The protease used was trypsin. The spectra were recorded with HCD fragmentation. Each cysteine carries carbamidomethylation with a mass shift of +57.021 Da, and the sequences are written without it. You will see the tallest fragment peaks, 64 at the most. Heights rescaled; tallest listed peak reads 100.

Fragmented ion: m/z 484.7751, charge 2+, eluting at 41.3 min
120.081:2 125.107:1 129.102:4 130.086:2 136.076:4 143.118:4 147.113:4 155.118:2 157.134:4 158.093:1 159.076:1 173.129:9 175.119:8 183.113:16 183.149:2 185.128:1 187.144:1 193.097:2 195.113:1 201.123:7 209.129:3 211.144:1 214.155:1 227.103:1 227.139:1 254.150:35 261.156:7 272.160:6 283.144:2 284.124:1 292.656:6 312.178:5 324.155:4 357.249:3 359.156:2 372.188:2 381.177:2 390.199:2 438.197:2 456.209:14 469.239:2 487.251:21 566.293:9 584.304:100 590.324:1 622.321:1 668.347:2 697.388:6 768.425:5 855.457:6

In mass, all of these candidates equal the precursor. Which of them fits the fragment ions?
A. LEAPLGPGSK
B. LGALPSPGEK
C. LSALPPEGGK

Best fit: C

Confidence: 99%
Assigned peaks: y1 (147.113) | y3 (261.156) | y4 (390.199) | y5 (487.251) | y6 (584.304) | y6^2 (292.656) | y7 (697.388) | y8 (768.425) | y9 (855.457) | b2 (201.123) | b3 (272.160) | y1-H2O (129.102) | y1-NH3 (130.086) | y4-H2O (372.188) | y5-H2O (469.239) | y6-H2O (566.293) | b2-H2O (183.113) | b3-H2O (254.150) | a2 (173.129) | AL-CO internal (157.134) | SA internal (159.076) | LP-CO internal (183.149) | AL internal (185.128) | PP internal (195.113) | LP internal (211.144) | PE internal (227.103) | PEG internal (284.124) | PPE internal (324.155) | PPEG internal (381.177) | PPEGG internal (438.197)